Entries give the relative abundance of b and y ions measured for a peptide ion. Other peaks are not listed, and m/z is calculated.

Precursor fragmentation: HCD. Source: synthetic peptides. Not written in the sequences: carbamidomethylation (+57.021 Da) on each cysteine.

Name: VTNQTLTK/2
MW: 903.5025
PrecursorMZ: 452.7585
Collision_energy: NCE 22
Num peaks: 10
147.113 12 y1
201.123 38 b2
248.160 4 y2
352.701 10 y6++
403.224 17 y7++
443.225 27 b4
462.292 8 y4
590.351 9 y5
704.394 100 y6
805.441 62 y7

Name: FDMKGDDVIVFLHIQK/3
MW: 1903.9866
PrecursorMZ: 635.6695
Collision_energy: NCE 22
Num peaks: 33
147.113 22 y1
263.103 16 b2
275.171 15 y2
319.703 6 y5++
388.255 15 y3
393.237 23 y6++
394.143 2 b3
405.160 2 b7++
442.771 51 y7++
454.695 13 b8++
499.313 27 y8++
511.237 33 b9++
522.238 6 b4
525.314 45 y4
548.847 11 y9++
560.771 36 b10++
634.305 20 b11++
638.398 45 y5
690.847 3 b12++
692.385 25 y12++
756.433 16 y13++
759.376 30 b13++
785.467 100 y6
809.313 18 b7
815.919 26 b14++
821.953 21 y14++
879.948 48 b15++
884.535 80 y7
908.382 96 b8
997.619 10 y8
1021.466 69 b9
1120.534 20 b10
1267.603 5 b11

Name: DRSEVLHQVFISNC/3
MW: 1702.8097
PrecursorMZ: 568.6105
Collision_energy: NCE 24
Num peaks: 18
179.048 59 y1
293.091 16 y2
380.123 8 y3
419.214 2 b7++
483.244 19 b8++
493.208 1 y4
532.778 43 b9++
559.277 1 y9++
587.278 2 b5
606.312 100 b10++
662.854 68 b11++
700.362 4 b6
706.370 35 b12++
739.344 1 y6
763.392 32 b13++
837.421 4 b7
965.480 1 b8
1064.548 1 b9

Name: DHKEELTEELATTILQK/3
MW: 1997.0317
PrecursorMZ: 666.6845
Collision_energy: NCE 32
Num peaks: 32
147.113 19 y1
253.093 32 b2
275.171 25 y2
320.140 1 b5++
376.682 5 b6++
381.188 6 b3
388.255 38 y3
427.206 9 b7++
491.727 17 b8++
501.340 16 y4
510.231 7 b4
556.249 52 b9++
573.324 1 y10++
602.387 33 y5
612.791 21 b10++
639.273 19 b5
648.309 10 b11++
698.833 2 b12++
703.435 82 y6
749.357 1 b13++
752.357 22 b6
774.472 100 y7
853.405 10 b7
862.441 6 b15++
873.480 2 y15++
887.556 32 y8
982.448 8 b8
1016.599 14 y9
1111.490 23 b9
1145.641 8 y10
1224.574 2 b10
1295.611 2 b11

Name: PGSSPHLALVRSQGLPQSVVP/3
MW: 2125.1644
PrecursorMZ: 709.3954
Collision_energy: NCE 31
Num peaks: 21
116.071 65 y1
155.081 8 b2
215.139 28 y2
314.207 2 y3
329.146 2 b4
374.193 2 b8++
430.735 1 b9++
563.257 2 b6
665.865 2 b13++
676.341 6 b7
694.376 14 b14++
747.378 2 b8
750.918 100 b15++
799.444 2 b16++
860.462 6 b9
863.473 29 b17++
906.989 61 b18++
943.036 13 y18++
956.524 36 b19++
1006.058 16 b20++
1500.828 8 b15

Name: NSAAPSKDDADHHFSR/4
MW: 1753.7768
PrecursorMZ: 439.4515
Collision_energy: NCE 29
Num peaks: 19
175.119 6 y1
202.082 8 b2
262.151 3 y2
273.119 3 b3
273.643 11 y4++
342.172 33 y5++
399.686 2 y6++
409.219 14 y3
471.216 100 y12+++
492.718 7 y8++
494.896 26 y13+++
518.575 4 y14+++
546.278 13 y4
547.585 15 y15+++
550.231 15 y9++
614.279 11 y10++
657.795 18 y11++
683.337 7 y5
706.321 24 y12++

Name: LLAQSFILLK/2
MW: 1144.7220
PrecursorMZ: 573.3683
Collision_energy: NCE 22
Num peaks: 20
147.113 7 y1
227.175 65 b2
260.197 5 y2
298.213 13 b3
373.281 7 y3
424.766 2 y7++
426.271 6 b4
460.284 16 y8++
486.365 3 y4
513.303 2 b5
516.826 10 y9++
633.433 6 y5
660.372 2 b6
720.465 21 y6
773.456 4 b7
848.524 21 y7
886.540 3 b8
919.561 100 y8
999.624 3 b9
1032.645 7 y9

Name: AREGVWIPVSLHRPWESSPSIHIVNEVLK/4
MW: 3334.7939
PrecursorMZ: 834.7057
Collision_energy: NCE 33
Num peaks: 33
147.113 88 y1
228.146 5 b2
260.197 64 y2
350.182 10 b6++
357.188 9 b3
359.265 12 y3
406.724 7 b7++
476.285 95 y8++
513.278 38 b5
602.351 24 y5
624.869 20 y11++
696.697 12 b18+++
699.357 100 b6
701.419 75 y6
751.423 32 b13++
758.059 33 b20+++
795.754 14 b21+++
812.441 75 b7
814.503 80 y7
841.440 69 b22+++
879.135 26 b23+++
912.157 12 b24+++
950.172 17 b25+++
951.562 54 y8
957.510 21 b16++
993.186 54 b26+++
1026.209 14 b27+++
1044.542 33 b18++
1064.568 19 y18++
1136.585 40 b20++
1164.627 22 y20++
1193.127 74 b21++
1262.687 34 y22++

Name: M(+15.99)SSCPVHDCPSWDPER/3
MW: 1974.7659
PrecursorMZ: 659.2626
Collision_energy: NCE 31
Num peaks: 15
175.119 24 y1
235.075 19 b2
401.214 100 y3
443.706 10 y7++
516.241 21 y4
649.765 23 y10++
702.321 24 y5
747.825 65 y12++
789.353 10 y6
827.840 11 y13++
871.357 43 y14++
886.405 37 y7
914.872 20 y15++
1046.436 11 y8
1161.463 9 y9

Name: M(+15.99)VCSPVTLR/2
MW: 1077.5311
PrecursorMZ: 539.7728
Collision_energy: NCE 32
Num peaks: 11
175.119 15 y1
247.111 19 b2
288.203 3 y2
293.190 5 y5++
389.251 9 y3
407.142 10 b3
488.319 4 y4
585.372 39 y5
672.404 42 y6
832.435 100 y7
931.503 13 y8

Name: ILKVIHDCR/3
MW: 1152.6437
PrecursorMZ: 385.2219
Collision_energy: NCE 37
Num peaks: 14
175.119 14 y1
227.175 1 b2
294.121 28 y4++
335.150 100 y2
350.663 7 y5++
355.270 1 b3
400.198 2 y6++
450.177 18 y3
454.339 1 b4
464.245 3 y7++
587.235 36 y4
700.320 39 y5
799.388 28 y6
927.483 2 y7

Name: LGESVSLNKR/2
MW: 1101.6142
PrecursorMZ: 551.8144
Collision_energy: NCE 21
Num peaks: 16
171.113 17 b2
175.119 16 y1
300.155 31 b3
303.214 4 y2
387.187 18 b4
402.240 54 y7++
417.257 15 y3
466.762 60 y8++
486.256 19 b5
495.272 94 y9++
617.373 100 y5
716.441 26 y6
803.473 49 y7
928.510 4 b9
932.516 8 y8
989.537 10 y9